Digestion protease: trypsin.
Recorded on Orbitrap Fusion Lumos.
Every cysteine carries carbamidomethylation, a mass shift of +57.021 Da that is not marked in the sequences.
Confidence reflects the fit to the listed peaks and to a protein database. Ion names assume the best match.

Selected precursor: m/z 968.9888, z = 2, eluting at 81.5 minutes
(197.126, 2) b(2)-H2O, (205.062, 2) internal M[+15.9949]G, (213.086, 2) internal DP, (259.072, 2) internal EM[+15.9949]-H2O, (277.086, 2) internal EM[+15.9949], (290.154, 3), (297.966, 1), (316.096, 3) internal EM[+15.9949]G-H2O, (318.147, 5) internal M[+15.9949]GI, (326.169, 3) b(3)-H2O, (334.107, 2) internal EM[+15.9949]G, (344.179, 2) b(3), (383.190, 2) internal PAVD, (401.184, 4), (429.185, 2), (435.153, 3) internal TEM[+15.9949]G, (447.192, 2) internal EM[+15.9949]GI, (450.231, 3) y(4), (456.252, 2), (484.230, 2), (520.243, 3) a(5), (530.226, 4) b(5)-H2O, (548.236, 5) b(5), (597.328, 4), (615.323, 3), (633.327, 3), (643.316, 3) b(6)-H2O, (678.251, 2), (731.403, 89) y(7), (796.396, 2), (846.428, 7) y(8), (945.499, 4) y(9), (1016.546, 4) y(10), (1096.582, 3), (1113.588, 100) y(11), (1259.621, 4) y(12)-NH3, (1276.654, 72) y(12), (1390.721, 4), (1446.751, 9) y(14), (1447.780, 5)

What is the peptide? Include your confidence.
LTEM[+15.9949]GIYPAVDPLASTSR
How sure: almost certain, 99%

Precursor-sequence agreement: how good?
The expected m/z is 968.9879, making the error +1.0 ppm.

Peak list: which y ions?
y4, y7, y8, y9, y10, y11, y12 and y14.

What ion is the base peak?
That peak, m/z 1113.588, is y(11): the last 11 residues (PAVDPLASTSR), charge 1+.